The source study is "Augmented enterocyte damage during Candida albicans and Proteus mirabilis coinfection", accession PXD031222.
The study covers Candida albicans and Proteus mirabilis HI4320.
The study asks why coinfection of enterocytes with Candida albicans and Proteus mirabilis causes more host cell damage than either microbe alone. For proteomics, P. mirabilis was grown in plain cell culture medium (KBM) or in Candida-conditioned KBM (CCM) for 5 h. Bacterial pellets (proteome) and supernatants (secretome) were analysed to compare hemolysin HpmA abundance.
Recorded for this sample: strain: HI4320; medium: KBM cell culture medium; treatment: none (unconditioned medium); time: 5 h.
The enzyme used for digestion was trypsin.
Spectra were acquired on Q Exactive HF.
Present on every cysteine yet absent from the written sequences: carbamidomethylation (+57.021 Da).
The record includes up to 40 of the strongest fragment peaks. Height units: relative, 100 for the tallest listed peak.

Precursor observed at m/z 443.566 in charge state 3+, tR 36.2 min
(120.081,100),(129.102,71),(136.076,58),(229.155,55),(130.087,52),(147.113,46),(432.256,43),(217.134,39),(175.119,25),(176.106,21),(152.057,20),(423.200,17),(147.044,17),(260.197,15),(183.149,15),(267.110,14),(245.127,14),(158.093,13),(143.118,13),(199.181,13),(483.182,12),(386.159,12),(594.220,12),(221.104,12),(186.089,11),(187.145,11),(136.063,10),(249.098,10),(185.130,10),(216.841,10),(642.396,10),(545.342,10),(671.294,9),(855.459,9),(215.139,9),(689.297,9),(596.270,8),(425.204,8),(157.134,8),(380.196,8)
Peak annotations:
120.081: imm. F
129.102: y1-H2O
130.087: y1-NH3
147.113: y1
187.145: y3++
217.134: a2
245.127: b2
260.197: y2
380.196: internal-HEI
483.182: internal-TDHE
855.459: y7
First choice: PFTQTDHEILK 99%
Modifications: none
Molecular formula: C60H93N15O19
Calculated mass: 1327.6772 Da
Matched intensity: 44%
Precursor neutral mass: 1327.676 Da
Residues the ladder does not order: P1-F2, T3-Q4, T5-E8